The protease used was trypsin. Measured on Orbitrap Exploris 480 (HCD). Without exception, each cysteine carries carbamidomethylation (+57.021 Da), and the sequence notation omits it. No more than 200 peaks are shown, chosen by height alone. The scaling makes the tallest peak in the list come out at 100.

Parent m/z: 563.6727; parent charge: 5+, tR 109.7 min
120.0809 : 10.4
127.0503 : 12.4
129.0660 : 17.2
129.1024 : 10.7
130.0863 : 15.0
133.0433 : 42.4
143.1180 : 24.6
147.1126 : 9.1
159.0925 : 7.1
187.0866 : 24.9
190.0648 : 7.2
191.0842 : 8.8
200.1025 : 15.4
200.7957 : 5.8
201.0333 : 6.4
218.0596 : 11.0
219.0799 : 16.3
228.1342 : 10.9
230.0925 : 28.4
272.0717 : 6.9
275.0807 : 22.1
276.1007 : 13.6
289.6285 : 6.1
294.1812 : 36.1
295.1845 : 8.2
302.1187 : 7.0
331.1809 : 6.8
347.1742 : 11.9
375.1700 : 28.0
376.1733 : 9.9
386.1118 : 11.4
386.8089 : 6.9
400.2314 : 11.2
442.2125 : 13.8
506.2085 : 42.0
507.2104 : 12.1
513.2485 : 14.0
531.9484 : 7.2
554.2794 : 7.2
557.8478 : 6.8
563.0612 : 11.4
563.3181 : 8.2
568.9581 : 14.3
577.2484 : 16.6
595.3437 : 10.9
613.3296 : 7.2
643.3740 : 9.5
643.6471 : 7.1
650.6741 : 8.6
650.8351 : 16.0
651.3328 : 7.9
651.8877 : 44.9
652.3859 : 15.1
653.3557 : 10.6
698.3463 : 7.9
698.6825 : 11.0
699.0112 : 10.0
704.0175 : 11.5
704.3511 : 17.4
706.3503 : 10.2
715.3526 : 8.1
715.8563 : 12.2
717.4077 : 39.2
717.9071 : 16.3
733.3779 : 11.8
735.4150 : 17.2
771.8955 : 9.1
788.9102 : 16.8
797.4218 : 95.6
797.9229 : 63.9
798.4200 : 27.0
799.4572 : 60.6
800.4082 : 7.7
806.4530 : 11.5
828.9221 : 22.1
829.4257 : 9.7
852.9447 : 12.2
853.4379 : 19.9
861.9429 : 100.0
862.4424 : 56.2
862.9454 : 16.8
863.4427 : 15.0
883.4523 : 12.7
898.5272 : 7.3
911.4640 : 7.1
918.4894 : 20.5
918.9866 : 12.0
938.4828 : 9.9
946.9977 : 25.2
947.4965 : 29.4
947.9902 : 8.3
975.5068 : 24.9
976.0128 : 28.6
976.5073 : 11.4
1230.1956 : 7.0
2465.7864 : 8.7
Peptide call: M[Oxidation]AGVMAQCGGLECMLNRLAGIRDFK
ID confidence: 0.99
Error: +0.1 ppm; Explained intensity: 71%; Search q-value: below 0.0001; Stretches of unproven order: M1-A2, N16-L18, G20-D23
Ion assignments:
120.08	imm(F)
129.07	internal-AG
129.10	y1-H2O+
130.09	y1-NH3+
133.04	imm(C(cam))
147.11	y1+
190.06	internal-CG-CO
191.08	a2+
200.10	internal-AQ
218.06	internal-CG
219.08	b2+
228.13	internal-LN
275.08	internal-CGG
276.10	b3+
294.18	y2+
295.18	y2+ iso1
347.17	a4+
375.17	b4+
376.17	b4+ iso1
442.21	b5-CH4SO+
506.21	b5+
507.21	b5+ iso1
513.25	b6-CH4SO+
531.95	y13+++
577.25	b6+
595.34	y10++
643.37	y11-NH3++
650.67	y17+++
651.89	y11++
652.39	y11++ iso1
704.02	y18+++
704.35	y18+++ iso1
717.41	y12++
717.91	y12++ iso1
735.42	y6+
788.91	y13-NH3++
797.42	y13++
797.92	y13++ iso1
798.42	y13++ iso2
806.45	y7+
852.94	y14-H2O++
853.44	y14-NH3++
861.94	y14++
862.44	y14++ iso1
862.95	y14++ iso2
863.44	y14++ iso3
918.49	y15++
918.99	y15++ iso1
938.48	y16-NH3++
947.00	y16++
947.50	y16++ iso1
947.99	y16++ iso2
975.51	y17++
976.01	y17++ iso1
976.51	y17++ iso2